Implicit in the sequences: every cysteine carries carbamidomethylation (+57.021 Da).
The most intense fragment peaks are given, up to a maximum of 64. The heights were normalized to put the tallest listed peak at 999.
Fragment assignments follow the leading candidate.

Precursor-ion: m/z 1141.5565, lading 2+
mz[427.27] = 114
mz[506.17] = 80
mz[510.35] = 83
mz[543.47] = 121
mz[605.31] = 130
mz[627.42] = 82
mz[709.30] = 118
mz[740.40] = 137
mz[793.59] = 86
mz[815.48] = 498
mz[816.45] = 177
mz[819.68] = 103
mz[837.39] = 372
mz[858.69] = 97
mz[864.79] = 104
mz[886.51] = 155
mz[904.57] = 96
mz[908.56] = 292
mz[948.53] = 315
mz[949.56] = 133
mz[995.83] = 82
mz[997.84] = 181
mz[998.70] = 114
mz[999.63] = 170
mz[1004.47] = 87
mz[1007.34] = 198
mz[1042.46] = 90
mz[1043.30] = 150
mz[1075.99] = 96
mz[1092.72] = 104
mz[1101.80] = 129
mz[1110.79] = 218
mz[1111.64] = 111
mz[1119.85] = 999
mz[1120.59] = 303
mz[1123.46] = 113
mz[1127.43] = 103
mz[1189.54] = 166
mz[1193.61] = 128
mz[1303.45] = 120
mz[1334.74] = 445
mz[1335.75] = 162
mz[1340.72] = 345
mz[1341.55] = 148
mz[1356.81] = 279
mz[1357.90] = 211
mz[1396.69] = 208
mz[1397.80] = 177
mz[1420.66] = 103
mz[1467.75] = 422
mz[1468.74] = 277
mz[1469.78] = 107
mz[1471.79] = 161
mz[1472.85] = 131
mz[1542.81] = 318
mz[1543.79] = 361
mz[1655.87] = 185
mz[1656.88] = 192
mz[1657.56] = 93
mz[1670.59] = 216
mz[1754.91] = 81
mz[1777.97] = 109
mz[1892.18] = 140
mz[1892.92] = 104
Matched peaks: {"506.17": "y_4", "605.31": "y_5 +V", "815.48": "y_7 +PL", "886.51": "y_8 +A", "999.63": "y_9 +L", "1334.74": "y_12 +YTA", "1471.79": "y_13 +D(na)", "1542.81": "y_14 +A", "1655.87": "y_15 +I", "1754.91": "y_16 +V", "1042.46": "y_19++ +AEE", "627.42": "b_6", "740.40": "b_7 +I", "948.53": "b_9 +AD(na)", "1396.69": "b_13", "1467.75": "b_14 +A", "510.35": "b_5-H2O", "793.59": "b_8-H2O", "816.45": "y_7 isotope", "949.56": "b_9 isotope", "1335.75": "y_12 isotope", "1397.80": "b_13 isotope", "1468.74": "b_14 isotope", "1472.85": "y_13 isotope", "1543.79": "y_14 isotope", "1656.88": "y_15 isotope"}
Sequence: TPAEEVIADYTALAPLVDDEK, carrying a sodium ion in place of a proton (+21.982 Da) at an undetermined site
P(correct): 90%
Not ruled out: none close
Protein match: Uncharacterized protein (Tb06.4M18.330, Q584U8)

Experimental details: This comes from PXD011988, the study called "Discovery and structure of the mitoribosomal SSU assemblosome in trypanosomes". The sample is from Trypanosoma brucei brucei TREU927. Digested with trypsin. MS instrument: LTQ Orbitrap Elite. The fragment scans are low resolution (about ±0.5 m/z).